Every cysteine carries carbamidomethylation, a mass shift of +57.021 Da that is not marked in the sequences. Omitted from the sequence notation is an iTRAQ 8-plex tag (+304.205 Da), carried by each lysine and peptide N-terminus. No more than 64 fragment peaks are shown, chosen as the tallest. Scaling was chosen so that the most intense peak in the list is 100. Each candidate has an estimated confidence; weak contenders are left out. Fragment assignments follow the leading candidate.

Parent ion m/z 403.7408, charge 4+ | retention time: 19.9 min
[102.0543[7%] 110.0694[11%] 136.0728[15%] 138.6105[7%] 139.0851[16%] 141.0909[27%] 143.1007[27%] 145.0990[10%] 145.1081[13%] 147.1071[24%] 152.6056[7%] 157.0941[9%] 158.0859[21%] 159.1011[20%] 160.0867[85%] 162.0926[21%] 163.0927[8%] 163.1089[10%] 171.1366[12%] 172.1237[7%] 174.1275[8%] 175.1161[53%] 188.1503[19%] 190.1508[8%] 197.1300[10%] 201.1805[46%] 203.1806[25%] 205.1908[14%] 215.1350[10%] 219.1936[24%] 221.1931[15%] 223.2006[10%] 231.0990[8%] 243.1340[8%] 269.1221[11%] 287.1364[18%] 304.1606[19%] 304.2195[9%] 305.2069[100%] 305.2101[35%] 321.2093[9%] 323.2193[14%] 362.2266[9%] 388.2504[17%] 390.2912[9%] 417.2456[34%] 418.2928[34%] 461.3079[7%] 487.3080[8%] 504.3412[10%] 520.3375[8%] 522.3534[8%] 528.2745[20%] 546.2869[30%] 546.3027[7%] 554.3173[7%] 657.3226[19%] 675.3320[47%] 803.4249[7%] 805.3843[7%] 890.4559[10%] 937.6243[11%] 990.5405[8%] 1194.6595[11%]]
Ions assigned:
* 102.0543 = imm(E)
* 175.1161 = y1
* 287.1364 = y2-NH3
* 304.1606 = y2
* 305.2101 = tag ion
* 417.2456 = y3
* 418.2928 = b1
* 528.2745 = y4-H2O
* 546.2869 = y4
* 554.3173 = y6++
* 657.3226 = y5-H2O
* 675.3320 = y5
* 937.6243 = b3
* 1194.6595 = y7
Top hit: LSKEEIER
Match probability: 0.99
Formula: C56[13C]14H122N18[15N]2O22
Error: -6.9 ppm
Measured neutral mass: 1610.934 Da
Order not fixed by the main ion series: none

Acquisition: Biological source: Mus musculus. An isogenic pair of normal and Ras-transformed NIH-3T3 mouse fibroblasts was used to test how three chemically different Hsp90 inhibitors (geldanamycin, PU-H71, pochoxime A) change the proteome, and whether transformed cells are more sensitive. Cells were treated at IC25 doses or with DMSO for 24 h, and the eight conditions were multiplexed with iTRAQ 8-plex in three biological experiments, each fractionated before LC-MS/MS. Proteolytic enzyme: trypsin. Acquired on TripleTOF 5600.